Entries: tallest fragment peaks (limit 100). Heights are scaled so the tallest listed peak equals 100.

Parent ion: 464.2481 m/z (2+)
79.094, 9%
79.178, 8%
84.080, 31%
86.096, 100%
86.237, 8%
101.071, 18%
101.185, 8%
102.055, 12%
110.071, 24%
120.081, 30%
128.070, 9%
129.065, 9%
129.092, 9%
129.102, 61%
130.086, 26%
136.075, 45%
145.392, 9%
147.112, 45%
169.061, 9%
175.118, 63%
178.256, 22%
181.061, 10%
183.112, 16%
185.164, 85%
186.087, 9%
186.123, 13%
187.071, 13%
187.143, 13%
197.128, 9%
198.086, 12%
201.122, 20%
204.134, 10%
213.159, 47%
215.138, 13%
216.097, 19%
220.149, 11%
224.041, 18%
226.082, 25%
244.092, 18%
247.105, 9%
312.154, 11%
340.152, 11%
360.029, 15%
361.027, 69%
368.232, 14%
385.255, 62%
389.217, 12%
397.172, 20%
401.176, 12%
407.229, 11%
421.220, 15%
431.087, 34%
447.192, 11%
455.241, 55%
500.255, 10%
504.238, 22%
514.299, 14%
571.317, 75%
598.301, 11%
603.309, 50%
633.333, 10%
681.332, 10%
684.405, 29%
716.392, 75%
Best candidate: QDIGEPIR (confidence 99%)
Modified residues: none | Elemental formula: C39H66N12O14 | Mass error: -0.5 ppm | Matched intensity: 34% | Bonds covered: 5 of 7 | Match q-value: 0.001 | Precursor neutral mass: 926.482 Da | Stretches of unproven order: Q1-D2, P6-I7
Peak annotations:
y1 175.118
y3 385.255
y4 514.299
y5 571.317
y6 684.405
b2 244.092
y3-NH3 368.232
b2-H2O 226.082
b3-NH3 340.152
b4-NH3 397.172
a1 101.071
a2 216.097
parent-H2O 2+ 455.241
immonium L/I 86.096
immonium E 102.055
Probably mixed in: VLIVDNQK, charge 2, m/z 464.78; its peaks: y1 147.112, b2 213.159, y3 389.217, y4 504.238, y5 603.309, y6 716.392

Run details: The sample: organism: Saccharomyces cerevisiae. The proteins underwent trypsin digestion. MS2 fragmentation method: HCD.